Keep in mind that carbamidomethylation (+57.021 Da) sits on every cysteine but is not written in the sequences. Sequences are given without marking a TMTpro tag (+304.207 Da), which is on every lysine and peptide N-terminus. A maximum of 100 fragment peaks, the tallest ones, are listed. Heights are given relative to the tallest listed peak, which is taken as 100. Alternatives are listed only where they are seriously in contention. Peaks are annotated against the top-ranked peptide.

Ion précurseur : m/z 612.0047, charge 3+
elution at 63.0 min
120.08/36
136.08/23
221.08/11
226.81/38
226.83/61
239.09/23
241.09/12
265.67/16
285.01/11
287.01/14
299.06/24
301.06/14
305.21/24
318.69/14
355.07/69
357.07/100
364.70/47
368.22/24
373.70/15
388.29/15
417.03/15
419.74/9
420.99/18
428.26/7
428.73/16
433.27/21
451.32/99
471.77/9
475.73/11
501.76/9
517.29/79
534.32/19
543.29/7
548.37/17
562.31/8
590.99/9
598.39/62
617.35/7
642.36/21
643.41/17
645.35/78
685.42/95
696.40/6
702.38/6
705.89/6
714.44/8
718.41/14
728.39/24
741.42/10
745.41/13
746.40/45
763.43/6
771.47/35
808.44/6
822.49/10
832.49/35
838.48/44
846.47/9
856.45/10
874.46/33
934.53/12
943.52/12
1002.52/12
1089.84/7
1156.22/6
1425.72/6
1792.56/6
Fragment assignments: 120.08 is immonium F, 305.21 is tag ion, 451.32 is y1, 471.77 is y5-H2O²⁺, 517.29 is b2, 598.39 is y2, 617.35 is a3, 645.35 is b3, 685.42 is y3, 718.41 is a4, 728.39 is b4-H2O, 746.40 is b4, 832.49 is y4, 846.47 is a5, 856.45 is b5-H2O, 874.46 is b5, 943.52 is y5-NH3, 1002.52 is b6
Possible peptides:
1) PDQTQQFSFK | secure
Modified residues: only the fixed ones | Molecular formula: C71[13C]14H130N16[15N]4O24 | Calculated mass: 1832.9918 Da | Share of listed intensity explained: 43% | Backbone bonds with an ion: 8 of 9 | Observed mass: 1832.992 Da | Stretches of unproven order: P1-D2

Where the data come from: Protease for the digest: trypsin. Measured on Orbitrap Fusion Lumos.